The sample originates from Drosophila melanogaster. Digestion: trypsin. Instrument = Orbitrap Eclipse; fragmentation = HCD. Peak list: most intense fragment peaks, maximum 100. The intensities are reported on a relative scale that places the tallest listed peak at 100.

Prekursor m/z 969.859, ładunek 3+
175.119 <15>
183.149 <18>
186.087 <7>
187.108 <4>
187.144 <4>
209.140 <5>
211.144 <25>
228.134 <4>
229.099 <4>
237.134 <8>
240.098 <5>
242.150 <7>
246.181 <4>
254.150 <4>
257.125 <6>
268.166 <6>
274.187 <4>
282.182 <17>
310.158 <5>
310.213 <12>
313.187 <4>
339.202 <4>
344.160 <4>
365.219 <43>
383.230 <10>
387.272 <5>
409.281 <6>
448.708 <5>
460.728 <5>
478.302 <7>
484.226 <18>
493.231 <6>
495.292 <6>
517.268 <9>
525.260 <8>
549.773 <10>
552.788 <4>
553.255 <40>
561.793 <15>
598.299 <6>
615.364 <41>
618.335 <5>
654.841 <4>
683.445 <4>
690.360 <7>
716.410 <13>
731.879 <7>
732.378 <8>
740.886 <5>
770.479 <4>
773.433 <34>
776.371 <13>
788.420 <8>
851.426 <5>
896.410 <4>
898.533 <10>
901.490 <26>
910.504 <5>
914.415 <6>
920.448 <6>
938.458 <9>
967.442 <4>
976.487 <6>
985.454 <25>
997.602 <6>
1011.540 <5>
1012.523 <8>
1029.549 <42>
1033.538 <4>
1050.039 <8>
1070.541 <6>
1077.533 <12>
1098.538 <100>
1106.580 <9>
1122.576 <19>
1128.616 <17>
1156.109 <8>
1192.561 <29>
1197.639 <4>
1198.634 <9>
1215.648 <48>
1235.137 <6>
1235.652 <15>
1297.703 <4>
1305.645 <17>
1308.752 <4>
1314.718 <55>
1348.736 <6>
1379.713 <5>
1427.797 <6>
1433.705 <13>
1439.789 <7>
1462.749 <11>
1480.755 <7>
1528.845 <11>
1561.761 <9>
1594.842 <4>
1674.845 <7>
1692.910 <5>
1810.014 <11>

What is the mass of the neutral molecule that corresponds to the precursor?
(m/z − 1.00728) × 3 = 2906.555 Da.

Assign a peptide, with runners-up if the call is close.
HVC(+57.02)GVPYTALPLATIVSVQQGTPMLVR
How sure: 99%
Close rivals: n/a

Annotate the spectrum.
b10: 1098.538
y12: 1314.718
y11: 1215.648
y9: 1029.549
y5: 615.364
b5: 553.255
y7: 773.433
y8: 901.490
internal LP: 211.144
b9: 985.454
internal LP-28: 183.149
b9-18(2+): 484.226
y10: 1128.616
internal ALP: 282.182
y1: 175.119
y6: 716.410
y17: 1810.014
y14: 1528.845
b14-18: 1462.749
b10(2+): 549.773
internal TALP: 383.230
b2: 237.134
b15-18(2+): 788.420
y9-17: 1012.523
a5: 525.260
b14-18(2+)+i: 732.378
b14-18(2+): 731.879
b13(2+): 690.360
internal QG: 186.087
b14: 1480.755
b11(2+): 598.299
b9(2+): 493.231
internal QQ: 257.125
b8: 914.415
y13: 1427.797
a10: 1070.541
b14(2+): 740.886
y9-18: 1011.540
b13: 1379.713
b8-18(2+): 448.708
y3: 387.272
b16: 1692.910
a2: 209.140
y2: 274.187
b9-18: 967.442
b12(2+): 654.841
y11-18: 1197.639
internal GVP: 254.150
b8-18: 896.410
internal VQ: 228.134
internal VS: 187.108
internal PM: 229.099

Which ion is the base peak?
m/z 1098.538 is due to b10, that is, the first 10 residues (HVCGVPYTAL), charge 1+.

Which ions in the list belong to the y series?
y1, y2, y3, y5, y6, y7, y8, y9, y10, y11, y12, y13, y14 and y17.